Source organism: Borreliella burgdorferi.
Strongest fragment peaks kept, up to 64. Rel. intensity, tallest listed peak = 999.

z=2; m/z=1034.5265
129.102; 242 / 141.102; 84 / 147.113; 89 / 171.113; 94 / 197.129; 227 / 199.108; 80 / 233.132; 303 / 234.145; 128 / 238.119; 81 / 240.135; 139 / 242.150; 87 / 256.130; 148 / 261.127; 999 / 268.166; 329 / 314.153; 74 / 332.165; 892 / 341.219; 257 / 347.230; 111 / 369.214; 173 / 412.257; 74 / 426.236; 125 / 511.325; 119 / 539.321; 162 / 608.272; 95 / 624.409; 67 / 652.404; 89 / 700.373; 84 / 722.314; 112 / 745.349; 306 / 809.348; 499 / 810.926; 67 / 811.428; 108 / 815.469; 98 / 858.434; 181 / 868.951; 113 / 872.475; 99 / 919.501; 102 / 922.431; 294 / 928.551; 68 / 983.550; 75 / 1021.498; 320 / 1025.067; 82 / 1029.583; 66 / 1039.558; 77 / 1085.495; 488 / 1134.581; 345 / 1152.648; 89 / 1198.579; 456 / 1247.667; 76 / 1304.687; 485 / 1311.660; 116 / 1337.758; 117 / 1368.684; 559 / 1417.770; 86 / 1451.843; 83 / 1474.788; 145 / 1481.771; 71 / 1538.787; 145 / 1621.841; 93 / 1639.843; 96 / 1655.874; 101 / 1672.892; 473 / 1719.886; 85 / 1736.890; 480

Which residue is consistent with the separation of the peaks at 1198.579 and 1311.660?
Between the peaks lies a gap of 113.081, matching leucine or isoleucine (L/I), for which the residue mass is 113.084.

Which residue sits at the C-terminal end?
K = lysine.

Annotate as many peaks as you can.
y1 +K (147.113) | y5 (608.272) | y6 +N (722.314) | y7 +S (809.348) | y8 +I (922.431) | y9 +Y (1085.495) | y10 +L (1198.579) | y11 +I (1311.660) | y12 +G (1368.684) | y13 +I (1481.771) | y14 +G (1538.787) | y15 +T (1639.843) | y16 +P (1736.890) | y16^2 (868.951) | b2 +M[+15.9949]L (261.127) | b3 +A (332.165) | b7 (700.373) | y1-18 (129.102) | y7-64 (745.349) | y8-64 (858.434) | y9-64 (1021.498) | y10-64 (1134.581) | y11-64 (1247.667) | y12-64 (1304.687) | y13-64 (1417.770) | y14-64 (1474.788) | y15-18 (1621.841) | y16-64 (1672.892) | b2-64 (197.129) | b3-64 (268.166) | b3-18 (314.153) | a2 (233.132) | internal GI (171.113) | internal PT (199.108) | internal PTG-18 (238.119) | internal PTG (256.130) | internal GIGI (341.219) | internal PTGI (369.214) | internal PTGIG (426.236) | internal PTGIGI (539.321)

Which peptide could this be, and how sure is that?
#1 M[+15.9949]LAPTGIGILYISNNM[+15.9949]AEK	0.99

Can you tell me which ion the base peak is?
What appears at m/z 261.127 is b2, namely the first 2 residues (ML), charge 1+.